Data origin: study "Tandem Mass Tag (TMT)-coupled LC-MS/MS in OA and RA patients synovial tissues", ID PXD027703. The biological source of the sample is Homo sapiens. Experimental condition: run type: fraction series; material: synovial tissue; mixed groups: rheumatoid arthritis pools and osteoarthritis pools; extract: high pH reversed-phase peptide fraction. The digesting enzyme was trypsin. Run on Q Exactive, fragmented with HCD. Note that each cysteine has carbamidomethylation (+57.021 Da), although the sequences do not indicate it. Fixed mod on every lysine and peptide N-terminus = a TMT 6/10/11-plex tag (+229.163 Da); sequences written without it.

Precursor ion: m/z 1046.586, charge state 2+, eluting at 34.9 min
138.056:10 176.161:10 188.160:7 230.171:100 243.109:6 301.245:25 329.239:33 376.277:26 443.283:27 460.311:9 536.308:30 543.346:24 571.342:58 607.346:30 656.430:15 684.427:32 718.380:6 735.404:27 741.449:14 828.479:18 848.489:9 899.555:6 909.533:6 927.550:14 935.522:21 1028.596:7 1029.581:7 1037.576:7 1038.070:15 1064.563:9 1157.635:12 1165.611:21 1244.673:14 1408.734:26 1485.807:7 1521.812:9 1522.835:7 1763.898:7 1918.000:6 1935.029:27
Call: VNQIGSVTESIQACK
Estimated probability: 0.45
Other contenders: VNQIGSVTESLQACK - 0.45
The I/L forms fit the peaks equally well.
Precursor neutral mass: 2091.157 Da
Peak labels, taking the likeliest candidate:
ion	m/z
whole tag	230.171
b3	571.342
b1	329.239
b4	684.427
y3	607.346
y2	536.308
b2	443.283
y4	735.404
y11	1408.734
y1	376.277
a1	301.245
a3	543.346
y6	935.522
y8	1165.611
b6	828.479
p-NH3^2+	1038.070
a4	656.430
b7	927.550
b10	1244.673
b5	741.449
b9	1157.635
y7	1064.563
y12	1521.812
y5	848.489
p-H2O^2+	1037.576
b12	1485.807
b8	1028.596
y4-NH3	718.380
b7-H2O	909.533
a7	899.555
internal-NQ	243.109